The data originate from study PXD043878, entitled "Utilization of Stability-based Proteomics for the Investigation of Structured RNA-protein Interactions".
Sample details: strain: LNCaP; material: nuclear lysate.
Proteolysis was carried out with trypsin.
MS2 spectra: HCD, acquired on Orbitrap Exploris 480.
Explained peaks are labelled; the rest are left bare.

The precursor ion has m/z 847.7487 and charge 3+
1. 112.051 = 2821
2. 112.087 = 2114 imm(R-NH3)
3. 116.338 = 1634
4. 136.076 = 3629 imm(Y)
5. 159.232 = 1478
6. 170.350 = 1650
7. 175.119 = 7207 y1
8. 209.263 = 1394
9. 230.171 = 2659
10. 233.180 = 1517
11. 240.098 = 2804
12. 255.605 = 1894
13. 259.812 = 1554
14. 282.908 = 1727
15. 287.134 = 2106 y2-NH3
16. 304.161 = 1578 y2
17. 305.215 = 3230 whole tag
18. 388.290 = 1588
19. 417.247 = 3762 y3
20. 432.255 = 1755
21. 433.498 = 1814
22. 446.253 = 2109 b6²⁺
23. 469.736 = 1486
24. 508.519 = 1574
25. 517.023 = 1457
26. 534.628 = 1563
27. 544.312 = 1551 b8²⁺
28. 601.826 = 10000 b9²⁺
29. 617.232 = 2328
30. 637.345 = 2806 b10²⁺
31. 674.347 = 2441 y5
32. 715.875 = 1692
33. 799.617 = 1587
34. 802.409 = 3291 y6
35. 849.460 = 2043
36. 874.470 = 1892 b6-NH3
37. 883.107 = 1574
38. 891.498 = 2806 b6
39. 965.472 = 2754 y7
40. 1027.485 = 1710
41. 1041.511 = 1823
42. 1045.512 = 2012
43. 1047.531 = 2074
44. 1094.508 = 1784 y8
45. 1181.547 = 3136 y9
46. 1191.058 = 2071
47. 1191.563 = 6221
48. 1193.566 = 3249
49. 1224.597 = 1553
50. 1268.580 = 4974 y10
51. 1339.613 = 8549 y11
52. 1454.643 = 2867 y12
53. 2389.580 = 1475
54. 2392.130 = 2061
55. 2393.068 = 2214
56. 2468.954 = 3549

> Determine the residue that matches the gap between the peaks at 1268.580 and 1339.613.
The distance between the peaks is 71.033, which fits the residue mass of alanine (A), 71.037.

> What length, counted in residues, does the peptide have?
Number of residues: 20.

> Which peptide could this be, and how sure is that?
(tmtpro)-RQTSGGPVDASSEYQQELER
Reliability: 0.99

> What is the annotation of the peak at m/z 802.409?
m/z 802.409 corresponds to y6, i.e. the last 6 residues (QQELER), charge 1+.